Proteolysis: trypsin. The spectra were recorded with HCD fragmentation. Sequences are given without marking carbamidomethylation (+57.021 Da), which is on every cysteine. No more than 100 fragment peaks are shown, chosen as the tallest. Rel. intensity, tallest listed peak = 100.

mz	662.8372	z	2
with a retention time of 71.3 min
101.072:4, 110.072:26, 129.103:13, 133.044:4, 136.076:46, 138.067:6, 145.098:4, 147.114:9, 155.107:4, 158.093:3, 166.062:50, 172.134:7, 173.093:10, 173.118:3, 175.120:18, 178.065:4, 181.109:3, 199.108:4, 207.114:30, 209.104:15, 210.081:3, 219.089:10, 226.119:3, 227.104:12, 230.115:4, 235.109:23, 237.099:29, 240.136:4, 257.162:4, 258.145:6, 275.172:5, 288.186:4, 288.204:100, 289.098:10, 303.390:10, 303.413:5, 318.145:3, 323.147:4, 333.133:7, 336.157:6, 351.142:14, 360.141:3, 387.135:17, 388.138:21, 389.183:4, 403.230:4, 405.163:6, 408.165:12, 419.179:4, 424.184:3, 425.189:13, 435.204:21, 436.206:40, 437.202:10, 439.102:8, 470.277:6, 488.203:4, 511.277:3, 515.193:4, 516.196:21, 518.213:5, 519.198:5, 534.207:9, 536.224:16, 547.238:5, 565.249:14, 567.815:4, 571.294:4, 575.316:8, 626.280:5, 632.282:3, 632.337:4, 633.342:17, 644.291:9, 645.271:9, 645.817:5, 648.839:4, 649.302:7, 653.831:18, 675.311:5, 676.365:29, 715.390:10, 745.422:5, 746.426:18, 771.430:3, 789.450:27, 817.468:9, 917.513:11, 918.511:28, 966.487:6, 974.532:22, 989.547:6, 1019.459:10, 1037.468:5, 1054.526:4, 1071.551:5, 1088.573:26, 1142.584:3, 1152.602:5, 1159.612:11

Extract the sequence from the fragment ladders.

The uncharged mass of the precursor at m/z 662.8372 (2+) is 1323.660 Da.

y ladder from the C-terminus, baseline water + proton = 19.018:
y1 175.120: +156.102 = R
y2 288.204: +113.084 = L/I
y3 403.230: +115.026 = D
y5 575.316: +172.086 = a gap that could be A + T
y6 676.365: +101.049 = T
y7 789.450: +113.085 = L/I
y8 917.513: +128.063 = Q
y9 974.532: +57.019 = G
y10 1088.573: +114.041 = N
y11 1159.612: +71.039 = A
Whole peptide (MH+) minus the last y ion: 165.06 = H with the terminal +27.99

b ions: N-terminus first, starting mass one proton (1.007):
b1 166.062: +165.055 = H with the terminal +27.99
b2 237.099: +71.037 = A
b3 351.142: +114.043 = N
b4 408.165: +57.023 = G
b5 536.224: +128.059 = Q
b6 649.302: +113.078 = L/I
b 1037.468: +388.166 = an unassigned stretch
Last b -> MH+ - H2O (whole peptide): 269.19 = a gap that could be L/I + R

Sequence with mass gaps: [+27.9949]-HANGQLT[172.086]DLR. L is written for L/I.

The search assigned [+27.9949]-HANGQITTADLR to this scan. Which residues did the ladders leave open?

172.086 = TA (calculated 172.085)
Total: 1323.653 Da calculated, 1323.660 Da from the precursor.

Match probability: 0.90
Labelled peaks: [(101.072, "immonium Q"), (110.072, "immonium H"), (138.067, "a1"), (145.098, "internal-TA-CO"), (158.093, "y1-NH3"), (166.062, "b1"), (173.093, "internal-TA"), (175.120, "y1"), (209.104, "a2"), (219.089, "b2-H2O"), (237.099, "b2"), (288.204, "y2"), (323.147, "a3"), (333.133, "b3-H2O"), (351.142, "b3"), (403.230, "y3"), (408.165, "b4"), (518.213, "b5-H2O"), (519.198, "b5-NH3"), (536.224, "b5"), (575.316, "y5"), (632.282, "b6-NH3"), (649.302, "b6"), (653.831, "parent-H2O^2+"), (676.365, "y6"), (789.450, "y7"), (917.513, "y8"), (974.532, "y9"), (1019.459, "b10-H2O"), (1037.468, "b10"), (1071.551, "y10-NH3"), (1088.573, "y10"), (1142.584, "y11-NH3"), (1159.612, "y11")]